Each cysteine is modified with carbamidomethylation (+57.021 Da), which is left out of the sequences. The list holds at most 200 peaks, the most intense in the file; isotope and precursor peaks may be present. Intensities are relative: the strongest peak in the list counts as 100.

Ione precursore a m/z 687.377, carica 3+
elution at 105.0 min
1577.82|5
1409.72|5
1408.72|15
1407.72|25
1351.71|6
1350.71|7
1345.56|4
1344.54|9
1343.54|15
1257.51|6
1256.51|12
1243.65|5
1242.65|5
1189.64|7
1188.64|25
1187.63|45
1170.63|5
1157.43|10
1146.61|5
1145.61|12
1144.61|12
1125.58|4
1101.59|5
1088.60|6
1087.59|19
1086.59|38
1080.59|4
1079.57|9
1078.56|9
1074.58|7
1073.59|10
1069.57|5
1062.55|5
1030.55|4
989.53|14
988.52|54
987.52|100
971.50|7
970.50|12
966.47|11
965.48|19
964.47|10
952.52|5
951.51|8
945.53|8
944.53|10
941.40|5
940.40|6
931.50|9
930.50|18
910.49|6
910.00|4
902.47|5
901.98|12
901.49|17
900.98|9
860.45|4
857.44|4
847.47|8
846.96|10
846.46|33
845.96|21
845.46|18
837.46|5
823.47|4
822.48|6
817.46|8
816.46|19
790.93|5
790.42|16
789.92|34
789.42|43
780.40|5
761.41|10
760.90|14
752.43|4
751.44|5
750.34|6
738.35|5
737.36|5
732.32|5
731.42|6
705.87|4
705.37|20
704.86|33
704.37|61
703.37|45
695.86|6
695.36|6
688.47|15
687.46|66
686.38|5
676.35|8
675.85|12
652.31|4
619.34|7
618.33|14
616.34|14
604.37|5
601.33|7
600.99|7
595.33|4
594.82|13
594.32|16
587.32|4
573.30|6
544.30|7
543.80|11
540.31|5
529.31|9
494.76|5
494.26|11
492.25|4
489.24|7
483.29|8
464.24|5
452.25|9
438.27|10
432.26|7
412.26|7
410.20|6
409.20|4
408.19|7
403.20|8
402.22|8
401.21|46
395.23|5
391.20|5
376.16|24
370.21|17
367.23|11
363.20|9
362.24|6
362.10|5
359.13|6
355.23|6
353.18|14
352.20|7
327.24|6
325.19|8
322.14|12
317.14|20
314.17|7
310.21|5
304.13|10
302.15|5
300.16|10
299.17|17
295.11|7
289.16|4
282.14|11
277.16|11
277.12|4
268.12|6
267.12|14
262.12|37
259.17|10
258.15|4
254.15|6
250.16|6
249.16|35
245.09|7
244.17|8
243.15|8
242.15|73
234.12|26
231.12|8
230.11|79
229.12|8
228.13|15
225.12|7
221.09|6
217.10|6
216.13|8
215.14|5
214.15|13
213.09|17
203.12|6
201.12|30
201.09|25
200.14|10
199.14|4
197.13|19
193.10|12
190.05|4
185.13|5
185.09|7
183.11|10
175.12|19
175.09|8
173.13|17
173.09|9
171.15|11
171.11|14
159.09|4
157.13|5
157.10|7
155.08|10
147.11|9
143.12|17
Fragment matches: 175.12 y1 +R | 401.21 y3 +PE | 529.31 y4 +K | 616.34 y5 +S | 703.37 y6 +S | 816.46 y7 +L | 930.50 y8 +N | 987.52 y9 +G | 494.26 y9²⁺ | 1086.59 y10 +V | 543.80 y10²⁺ | 1187.63 y11 +T | 594.32 y11²⁺ | 675.85 y12²⁺ +Y | 1407.72 y13 +G | 704.37 y13²⁺ | 760.90 y14²⁺ +I | 1577.82 y15 +G | 789.42 y15²⁺ | 845.96 y16²⁺ +L | 242.15 b3 +GAI | 370.21 b4 +Q | 483.29 b5 +L | 540.31 b6 +G | 300.16 y5-NH3²⁺ | 970.50 y9-NH3 | 1069.57 y10-NH3 | 695.36 y13-H2O²⁺ | 900.98 y17-H2O²⁺ | 353.18 b4-NH3 | 214.15 a3 | 1030.55 parent²⁺ | 143.12 LG-CO internal | 157.10 VG internal | 157.13 AI-CO internal | 171.11 LG internal | 173.13 TV-CO internal | 183.11 TV-H2O internal | 185.13 AI internal | 193.10 GY-CO internal | 200.14 NL-CO internal | 201.12 TV internal | 216.13 SK internal | 221.09 GY internal | 228.13 NL internal | 258.15 TVG internal | 299.17 QLG internal | 304.13 GYT-H2O internal | 322.14 GYT internal | 355.23 IQL internal | 391.20 GIGY internal | 412.26 IQLG internal | 243.15 b3 13C | 402.22 y3 13C | 494.76 y9²⁺ 13C | 544.30 y10²⁺ 13C | 594.82 y11²⁺ 13C | 595.33 y11²⁺ 13C2 | 676.35 y12²⁺ 13C | 695.86 y13-H2O²⁺ 13C | 704.86 y13²⁺ 13C | 705.37 y13²⁺ 13C2 | 705.87 y13²⁺ 13C3 | 761.41 y14²⁺ 13C | 789.92 y15²⁺ 13C | 790.42 y15²⁺ 13C2 | 790.93 y15²⁺ 13C3 | 817.46 y7 13C | 846.46 y16²⁺ 13C | 846.96 y16²⁺ 13C2 | 847.47 y16²⁺ 13C3 | 901.49 y17-H2O²⁺ 13C | 931.50 y8 13C | 971.50 y9-NH3 13C | 988.52 y9 13C | 989.53 y9 13C2 | 1087.59 y10 13C | 1088.60 y10 13C2 | 1188.64 y11 13C | 1189.64 y11 13C2 | 1408.72 y13 13C | 1409.72 y13 13C2
Possible identities:
  GAIQLGIGYTVGNLSSKPER [99%]
Modified residues: none
Intensity explained: 55%
Cleavages seen: 16 of 19
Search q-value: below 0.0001
Protein: Phosphatidylinositol 4-phosphate 5-kinase type-1 gamma (Pip5k1c, O70161)
Organism: Mus musculus

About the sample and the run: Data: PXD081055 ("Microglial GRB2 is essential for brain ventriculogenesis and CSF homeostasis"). Species: Mus musculus. Sample details: material: whole brain; genotype: wild type (Grb2 fl/fl control). Protease: trypsin. Instrument: Q Exactive Plus; fragmentation: HCD.